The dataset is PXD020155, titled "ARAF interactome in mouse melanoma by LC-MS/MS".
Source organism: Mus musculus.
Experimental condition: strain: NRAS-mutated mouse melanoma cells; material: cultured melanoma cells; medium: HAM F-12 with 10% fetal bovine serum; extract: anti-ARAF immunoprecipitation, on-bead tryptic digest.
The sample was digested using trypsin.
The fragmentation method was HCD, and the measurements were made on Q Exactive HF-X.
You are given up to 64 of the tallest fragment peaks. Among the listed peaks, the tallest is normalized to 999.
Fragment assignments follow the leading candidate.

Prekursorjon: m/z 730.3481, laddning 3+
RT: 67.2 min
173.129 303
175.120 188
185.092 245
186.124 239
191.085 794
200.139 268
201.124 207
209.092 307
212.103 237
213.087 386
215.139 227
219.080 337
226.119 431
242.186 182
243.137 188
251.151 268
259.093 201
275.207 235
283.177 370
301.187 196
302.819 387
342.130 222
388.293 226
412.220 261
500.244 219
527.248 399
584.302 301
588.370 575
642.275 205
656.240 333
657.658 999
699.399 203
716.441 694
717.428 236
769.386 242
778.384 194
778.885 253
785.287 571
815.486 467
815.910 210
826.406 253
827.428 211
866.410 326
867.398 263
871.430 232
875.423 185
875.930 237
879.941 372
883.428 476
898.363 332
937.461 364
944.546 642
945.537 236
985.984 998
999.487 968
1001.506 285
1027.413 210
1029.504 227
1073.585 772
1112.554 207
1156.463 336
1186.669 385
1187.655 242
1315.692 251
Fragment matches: 191.085 [a2]; 219.080 [b2]; 275.207 [y2]; 342.130 [internal PDE]; 388.293 [y3]; 588.370 [y5]; 657.658 [y17^3]; 699.399 [y6-17]; 716.441 [y6]; 778.384 [y13-17^2]; 778.885 [y13-17^2 13C]; 815.486 [y7]; 871.430 [y15-17^2]; 879.941 [y15^2]; 937.461 [y16^2]; 944.546 [y8]; 985.984 [y17^2]; 1029.504 [y18^2]; 1073.585 [y9]; 1186.669 [y10]; 1315.692 [y11]
First choice: MSPDEGQEELEEVQAELKK
Assignment confidence: 99%
Alternative assignments: n/a
PTMs: none | Formula: C91H149N23O37S | Monoisotopic mass: 2188.0205 Da | Precursor error: +0.9 ppm | Bonds covered: 13 of 18 | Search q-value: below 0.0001 | Observed mass: 2188.022 Da